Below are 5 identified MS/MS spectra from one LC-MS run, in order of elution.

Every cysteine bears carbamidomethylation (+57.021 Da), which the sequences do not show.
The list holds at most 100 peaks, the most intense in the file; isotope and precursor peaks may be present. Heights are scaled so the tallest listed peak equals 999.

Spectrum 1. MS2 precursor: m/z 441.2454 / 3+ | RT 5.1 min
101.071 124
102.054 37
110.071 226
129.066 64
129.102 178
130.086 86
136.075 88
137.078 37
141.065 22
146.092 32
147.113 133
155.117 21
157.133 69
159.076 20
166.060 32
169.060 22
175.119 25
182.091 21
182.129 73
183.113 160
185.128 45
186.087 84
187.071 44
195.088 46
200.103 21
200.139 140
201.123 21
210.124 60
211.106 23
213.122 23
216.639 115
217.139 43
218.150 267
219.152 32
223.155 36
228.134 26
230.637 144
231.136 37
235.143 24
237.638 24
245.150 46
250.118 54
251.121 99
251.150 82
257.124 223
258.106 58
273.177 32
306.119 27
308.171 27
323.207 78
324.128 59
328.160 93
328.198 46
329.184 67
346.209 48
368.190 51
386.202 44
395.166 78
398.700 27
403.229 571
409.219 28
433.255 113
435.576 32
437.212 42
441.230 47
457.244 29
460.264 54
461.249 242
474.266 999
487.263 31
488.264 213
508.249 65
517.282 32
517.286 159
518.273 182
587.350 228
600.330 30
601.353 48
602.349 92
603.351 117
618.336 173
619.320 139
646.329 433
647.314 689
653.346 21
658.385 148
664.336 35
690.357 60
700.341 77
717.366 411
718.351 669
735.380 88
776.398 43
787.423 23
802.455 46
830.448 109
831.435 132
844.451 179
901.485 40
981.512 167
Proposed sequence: QVLHGEALAGQAK
Match probability: 0.99
Monoisotopic mass: 1320.7150 Da; Neutral mass: 1320.714 Da; Stretches of unproven order: Q1-V2
Peaks accounted for:
mz,ion
101.071,a1
102.054,immonium E
110.071,immonium H
129.066,internal AG
129.102,y1-18
130.086,y1-17
147.113,y1
157.133,internal AL-28
159.076,internal GE-28
169.060,internal GE-18
185.128,internal AL
186.087,internal GQ
187.071,internal GE
195.088,internal HG
200.103,internal QA
200.139,a2
201.123,y2-17
210.124,b2-18
211.106,b2-17
218.150,y2
219.152,y2+i
223.155,internal LH-28
228.134,b2
230.637,b4-18^2
231.136,b4-18^2+i
237.638,y5^2
251.150,internal LH
257.124,internal AGQ
258.106,internal GEA
306.119,internal HGE-18
308.171,internal LHG
323.207,b3-18
324.128,internal HGE
328.160,internal AGQA
328.198,y3-18
329.184,y3-17
346.209,y3
368.190,b7^2
386.202,y4-17
395.166,internal HGEA
403.229,y4
435.576,parent-17^3
437.212,internal LHGE
457.244,y5-17
460.264,b4-18
461.249,b4-17
474.266,y5
517.286,b5-18
518.273,b5-17
587.350,y6
646.329,b6-18
647.314,b6-17
658.385,y7
664.336,b6
717.366,b7-18
718.351,b7-17
735.380,b7
787.423,y8
830.448,b8-18
831.435,b8-17
844.451,y9
901.485,b9-18
981.512,y10

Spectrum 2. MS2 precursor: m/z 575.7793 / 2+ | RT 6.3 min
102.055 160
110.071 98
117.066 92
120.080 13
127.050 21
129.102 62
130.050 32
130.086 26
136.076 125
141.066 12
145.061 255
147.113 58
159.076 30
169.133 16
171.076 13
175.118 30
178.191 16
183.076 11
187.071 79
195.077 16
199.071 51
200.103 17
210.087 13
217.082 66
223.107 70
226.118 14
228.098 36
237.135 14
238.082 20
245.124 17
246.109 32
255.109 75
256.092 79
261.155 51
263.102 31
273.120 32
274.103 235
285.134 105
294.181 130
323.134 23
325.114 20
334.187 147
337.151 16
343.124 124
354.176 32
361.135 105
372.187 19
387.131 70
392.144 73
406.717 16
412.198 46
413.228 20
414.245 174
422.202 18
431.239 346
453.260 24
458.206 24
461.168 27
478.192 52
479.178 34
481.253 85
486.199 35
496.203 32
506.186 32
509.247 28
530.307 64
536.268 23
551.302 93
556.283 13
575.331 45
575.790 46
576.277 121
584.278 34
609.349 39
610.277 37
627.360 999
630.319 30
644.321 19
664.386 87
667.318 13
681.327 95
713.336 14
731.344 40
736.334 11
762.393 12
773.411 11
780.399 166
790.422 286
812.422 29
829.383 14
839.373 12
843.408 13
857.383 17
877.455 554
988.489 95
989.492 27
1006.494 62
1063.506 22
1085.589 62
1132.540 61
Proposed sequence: SGESYPVHFK
Match probability: 0.99
Monoisotopic mass: 1149.5455 Da; Neutral mass: 1149.544 Da; Stretches of unproven order: S1-G2
Peaks accounted for:
mz,ion
102.055,immonium E
110.071,immonium H
117.066,a2
120.080,immonium F
127.050,b2-18
129.102,y1-18
130.086,y1-17
136.076,immonium Y
145.061,b2
147.113,y1
159.076,internal GE-28
187.071,internal GE
199.071,internal ES-18
217.082,internal ES
237.135,internal VH
246.109,a3
256.092,b3-18
274.103,b3
285.134,internal HF
294.181,y2
334.187,internal PVH
343.124,b4-18
361.135,b4
413.228,y3-18
431.239,y3
481.253,internal PVHF
506.186,b5-18
530.307,y4
627.360,y5
790.422,y6
829.383,a8
839.373,b8-18
857.383,b8
877.455,y7
988.489,y8-18
989.492,y8-18+i
1006.494,y8

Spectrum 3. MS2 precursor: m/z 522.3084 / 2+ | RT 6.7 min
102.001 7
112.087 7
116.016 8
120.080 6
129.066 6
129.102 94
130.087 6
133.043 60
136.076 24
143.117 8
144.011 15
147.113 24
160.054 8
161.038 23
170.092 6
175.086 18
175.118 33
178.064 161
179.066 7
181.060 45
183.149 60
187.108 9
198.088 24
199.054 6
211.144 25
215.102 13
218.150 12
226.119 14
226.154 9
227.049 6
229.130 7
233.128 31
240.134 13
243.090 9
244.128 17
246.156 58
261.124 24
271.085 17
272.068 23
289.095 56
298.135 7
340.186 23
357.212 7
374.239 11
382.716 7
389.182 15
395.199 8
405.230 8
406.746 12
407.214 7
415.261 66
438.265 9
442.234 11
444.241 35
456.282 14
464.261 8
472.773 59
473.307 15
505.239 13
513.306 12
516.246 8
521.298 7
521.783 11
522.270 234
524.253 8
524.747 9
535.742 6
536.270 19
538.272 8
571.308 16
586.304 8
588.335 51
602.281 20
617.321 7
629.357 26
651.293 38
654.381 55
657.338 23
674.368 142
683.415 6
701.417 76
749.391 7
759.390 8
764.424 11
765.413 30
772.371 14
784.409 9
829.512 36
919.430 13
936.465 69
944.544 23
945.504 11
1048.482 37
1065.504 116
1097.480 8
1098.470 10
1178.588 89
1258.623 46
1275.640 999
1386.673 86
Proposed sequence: VDKLDVNIK
Match probability: 0.90
Monoisotopic mass: 1042.6023 Da; Neutral mass: 1042.602 Da; Stretches of unproven order: N7-I8
Peaks accounted for:
mz,ion
129.102,y1-18
130.087,y1-17
147.113,y1
187.108,a2
215.102,b2
357.212,y3-17
374.239,y3
406.746,y7-17^2
415.261,y7^2
438.265,b4-18
456.282,b4
464.261,y8-17^2
472.773,y8^2
473.307,y4
513.306,parent-18^2
571.308,b5
588.335,y5
683.415,y6-18
701.417,y6
829.512,y7
944.544,y8

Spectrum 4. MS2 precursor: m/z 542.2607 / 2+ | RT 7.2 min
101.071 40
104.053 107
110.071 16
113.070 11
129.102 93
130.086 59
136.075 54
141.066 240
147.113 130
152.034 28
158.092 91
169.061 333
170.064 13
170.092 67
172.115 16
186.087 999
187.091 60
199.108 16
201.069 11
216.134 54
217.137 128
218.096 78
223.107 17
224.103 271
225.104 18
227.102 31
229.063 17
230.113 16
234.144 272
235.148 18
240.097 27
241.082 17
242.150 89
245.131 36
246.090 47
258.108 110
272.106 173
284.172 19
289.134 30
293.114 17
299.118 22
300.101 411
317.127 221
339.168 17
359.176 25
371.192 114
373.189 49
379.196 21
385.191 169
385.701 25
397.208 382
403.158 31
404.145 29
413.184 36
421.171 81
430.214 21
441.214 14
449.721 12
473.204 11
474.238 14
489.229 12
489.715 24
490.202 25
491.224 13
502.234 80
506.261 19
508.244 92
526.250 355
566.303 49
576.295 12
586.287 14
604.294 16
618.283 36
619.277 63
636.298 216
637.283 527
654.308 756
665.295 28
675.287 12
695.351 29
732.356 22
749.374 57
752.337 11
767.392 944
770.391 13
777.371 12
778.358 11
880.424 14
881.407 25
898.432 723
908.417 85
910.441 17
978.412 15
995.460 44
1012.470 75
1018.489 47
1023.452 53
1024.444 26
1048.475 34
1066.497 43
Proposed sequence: ANMLQEYSK
Match probability: 0.99
Monoisotopic mass: 1082.5066 Da; Neutral mass: 1082.507 Da; Stretches of unproven order: none
Peaks accounted for:
mz,ion
101.071,immonium Q
104.053,immonium M
129.102,y1-18
130.086,y1-17
136.075,immonium Y
147.113,y1
158.092,a2
169.061,b2-17
170.064,b2-17+i
186.087,b2
187.091,b2+i
216.134,y2-18
217.137,internal ML-28
218.096,internal NM-28
230.113,internal QE-28
234.144,y2
235.148,y2+i
240.097,internal QE-18
242.150,internal LQ
245.131,internal ML
246.090,internal NM
258.108,internal QE
289.134,a3
293.114,internal EY
299.118,b3-18
300.101,b3-17
317.127,b3
359.176,internal NML
371.192,internal LQE
373.189,internal MLQ
379.196,y3-18
397.208,y3
403.158,internal QEY-18
413.184,b4-17
421.171,internal QEY
430.214,b4
449.721,y7^2
502.234,internal MLQE
508.244,y4-18
526.250,y4
636.298,y5-18
637.283,y5-17
654.308,y5
767.392,y6
880.424,y7-18
881.407,y7-17
898.432,y7
1012.470,y8

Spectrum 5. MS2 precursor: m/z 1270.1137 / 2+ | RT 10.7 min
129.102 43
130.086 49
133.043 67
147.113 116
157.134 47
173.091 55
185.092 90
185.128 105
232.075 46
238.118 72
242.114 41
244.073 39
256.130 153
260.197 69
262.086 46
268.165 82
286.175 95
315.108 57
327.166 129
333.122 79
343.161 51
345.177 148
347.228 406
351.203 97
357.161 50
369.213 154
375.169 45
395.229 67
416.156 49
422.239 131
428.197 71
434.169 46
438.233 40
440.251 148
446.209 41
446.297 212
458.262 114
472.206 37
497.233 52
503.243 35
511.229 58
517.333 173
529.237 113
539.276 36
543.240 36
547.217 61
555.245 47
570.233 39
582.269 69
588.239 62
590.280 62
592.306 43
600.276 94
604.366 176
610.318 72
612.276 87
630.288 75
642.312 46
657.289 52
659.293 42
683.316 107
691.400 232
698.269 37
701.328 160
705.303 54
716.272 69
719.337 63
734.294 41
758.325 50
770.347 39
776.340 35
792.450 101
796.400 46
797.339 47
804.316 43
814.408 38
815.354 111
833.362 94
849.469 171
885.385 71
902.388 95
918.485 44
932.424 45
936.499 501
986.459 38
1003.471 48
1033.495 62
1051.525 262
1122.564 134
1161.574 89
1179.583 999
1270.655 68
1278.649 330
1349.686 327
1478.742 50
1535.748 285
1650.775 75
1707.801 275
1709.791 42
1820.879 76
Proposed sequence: LATTACTLGDGEAVGADSGTSSAVSLK
Match probability: 0.99
Monoisotopic mass: 2538.2119 Da; Neutral mass: 2538.213 Da; Stretches of unproven order: L1-A2, T4-A5, C6-T7
Peaks accounted for:
mz,ion
129.102,y1-18
130.086,y1-17
133.043,immonium C(cam)
147.113,y1
157.134,a2
173.091,internal AT
185.128,b2
232.075,internal AC
244.073,internal CT-18
260.197,y2
262.086,internal CT
268.165,b3-18
286.175,b3
333.122,internal TAC
343.161,internal LGDG
345.177,internal ATTA
347.228,y3
357.161,internal CTL-18
369.213,b4-18
375.169,internal CTL
434.169,internal TTAC
440.251,b5-18
446.209,internal ACTL
446.297,y4
458.262,b5
517.333,y5
600.276,b6-18
604.366,y6
691.400,y7
701.328,b7-18
719.337,b7
792.450,y8
814.408,b8-18
849.469,y9
918.485,y10-18
936.499,y10
986.459,b10-18
1051.525,y11
1122.564,y12
1161.574,y13-18
1179.583,y13
1278.649,y14
1349.686,y15
1478.742,y16
1535.748,y17
1650.775,y18
1707.801,y19
1820.879,y20

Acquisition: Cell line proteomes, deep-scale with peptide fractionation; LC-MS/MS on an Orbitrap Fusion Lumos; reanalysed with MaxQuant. Digestion of the proteins employed trypsin. For these measurements the instrument was Orbitrap Fusion Lumos.